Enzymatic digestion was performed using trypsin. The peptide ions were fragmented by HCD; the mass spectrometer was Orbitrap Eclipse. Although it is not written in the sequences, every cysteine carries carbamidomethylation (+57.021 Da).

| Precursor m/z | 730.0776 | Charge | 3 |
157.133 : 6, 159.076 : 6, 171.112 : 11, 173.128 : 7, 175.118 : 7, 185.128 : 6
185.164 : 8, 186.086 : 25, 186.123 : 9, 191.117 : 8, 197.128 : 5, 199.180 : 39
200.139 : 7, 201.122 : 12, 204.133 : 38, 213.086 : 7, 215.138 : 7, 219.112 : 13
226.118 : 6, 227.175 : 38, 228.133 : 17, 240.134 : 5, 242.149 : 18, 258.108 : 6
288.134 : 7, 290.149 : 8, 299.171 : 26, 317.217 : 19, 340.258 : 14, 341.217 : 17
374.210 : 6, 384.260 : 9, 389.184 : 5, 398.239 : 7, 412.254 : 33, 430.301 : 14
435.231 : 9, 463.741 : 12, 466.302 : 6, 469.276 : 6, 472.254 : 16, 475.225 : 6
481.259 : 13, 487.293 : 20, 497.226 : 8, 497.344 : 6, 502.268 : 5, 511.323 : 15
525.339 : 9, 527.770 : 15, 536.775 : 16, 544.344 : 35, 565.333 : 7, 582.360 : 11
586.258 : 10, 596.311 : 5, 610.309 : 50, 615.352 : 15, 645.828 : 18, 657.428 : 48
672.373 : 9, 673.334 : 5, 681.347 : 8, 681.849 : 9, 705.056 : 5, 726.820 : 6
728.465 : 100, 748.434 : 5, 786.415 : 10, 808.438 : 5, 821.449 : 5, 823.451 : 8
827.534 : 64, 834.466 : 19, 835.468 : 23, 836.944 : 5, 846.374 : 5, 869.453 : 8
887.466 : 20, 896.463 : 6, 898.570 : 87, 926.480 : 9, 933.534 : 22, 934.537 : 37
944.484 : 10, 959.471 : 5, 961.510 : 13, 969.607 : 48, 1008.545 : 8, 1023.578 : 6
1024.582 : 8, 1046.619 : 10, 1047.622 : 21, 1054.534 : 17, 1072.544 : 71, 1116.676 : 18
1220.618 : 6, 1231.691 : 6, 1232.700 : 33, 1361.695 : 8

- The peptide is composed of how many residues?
  22 amino acid residues.

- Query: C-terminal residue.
  Lysine (K).

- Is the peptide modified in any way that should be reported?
  Yes - oxidation on M4.

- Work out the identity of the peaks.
  204.133 y2 | 317.217 y3 | 430.301 y4 | 544.344 y5 | 657.428 y6 | 728.465 y7 | 827.534 y8 | 898.570 y9 | 969.607 y10 | 1116.676 y11 | 227.175 b2 | 340.258 b3 | 487.293 b4 | 615.352 b5 | 672.373 b6 | 786.415 b8 | 887.466 b9 | 944.484 b10 | 1072.544 b11 | 1361.695 b14 | 186.123 y2-H2O | 869.453 b9-H2O | 926.480 b10-H2O | 1008.545 b11-CH4SO | 1054.534 b11-H2O | 199.180 a2 | 157.133 int(AL-CO) | 159.076 int(GT) | 171.112 int(AV) | 185.128 int(AL) | 186.086 int(QG) | 191.117 int(FA-CO) | 200.139 int(LN-CO) | 219.112 int(FA) | 228.133 int(LN) | 242.149 int(AAV) | 290.149 int(FAA) | 299.171 int(ALN) | 341.217 int(LNL) | 374.210 int(LLM[Oxidation]) | 389.184 int(LM[Oxidation]Q) | 398.239 int(VALN) | 502.268 int(LLM[Oxidation]Q)

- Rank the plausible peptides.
  ILLM[Oxidation]QGGGTGQFAAVALNLIGK (prob. 99%)
Likely also present: LIGQIVSSITASLR, charge 2, m/z 729.44; its peaks: 175.118 y1 | 412.254 b4 | 525.339 b5 | 834.466 y8 | 933.534 y9 | 1046.619 y10 | 1231.691 y12